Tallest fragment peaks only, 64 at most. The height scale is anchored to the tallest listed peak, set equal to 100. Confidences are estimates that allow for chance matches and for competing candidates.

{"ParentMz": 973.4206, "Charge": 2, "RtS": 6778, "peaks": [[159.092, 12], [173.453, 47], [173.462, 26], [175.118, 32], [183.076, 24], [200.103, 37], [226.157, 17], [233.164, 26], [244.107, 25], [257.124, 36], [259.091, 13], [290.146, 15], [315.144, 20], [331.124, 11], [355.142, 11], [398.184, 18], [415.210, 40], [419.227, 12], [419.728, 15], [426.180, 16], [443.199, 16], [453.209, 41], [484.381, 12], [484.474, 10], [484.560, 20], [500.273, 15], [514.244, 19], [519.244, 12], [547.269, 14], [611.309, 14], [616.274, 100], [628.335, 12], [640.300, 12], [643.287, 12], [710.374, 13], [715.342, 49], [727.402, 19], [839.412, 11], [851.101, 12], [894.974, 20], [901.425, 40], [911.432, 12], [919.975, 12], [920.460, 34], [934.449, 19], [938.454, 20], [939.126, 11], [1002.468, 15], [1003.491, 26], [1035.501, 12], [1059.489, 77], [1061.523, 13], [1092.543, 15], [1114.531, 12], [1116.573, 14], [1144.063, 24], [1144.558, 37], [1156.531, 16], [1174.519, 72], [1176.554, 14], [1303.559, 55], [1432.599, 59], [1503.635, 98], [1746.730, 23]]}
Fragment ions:
175.118 y1
290.146 y2
453.209 y3
616.274 y4
715.342 y5
901.425 y6
1002.468 y7
1059.489 y8
1174.519 y9
1303.559 y10
1432.599 y11
1503.635 y12
1746.730 y14
200.103 b2
257.124 b3
443.199 b4
514.244 b5
643.287 b6
183.076 b2-NH3
426.180 b4-NH3
415.210 a4
244.107 int(GW)
259.091 int(EE)
315.144 int(GWA)
159.092 immonium W
Best hit: AQGWAEEDGTWVYYDR
Confidence in the match: 99%
PTMs: none; Elemental formula: C88H116N22O29; Monoisotopic mass: 1944.8279 Da; Matched intensity: 58%; Cleavages seen: 14 of 15; Peptide ends: one end was not made by the enzyme

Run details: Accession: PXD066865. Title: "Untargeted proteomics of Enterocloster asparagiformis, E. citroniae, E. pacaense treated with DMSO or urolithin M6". Sample conditions: material: cell lysate; treatment: vehicle (DMSO); time: 4 h. The protein sample was treated with trypsin for digestion. Which instrument? Orbitrap Fusion.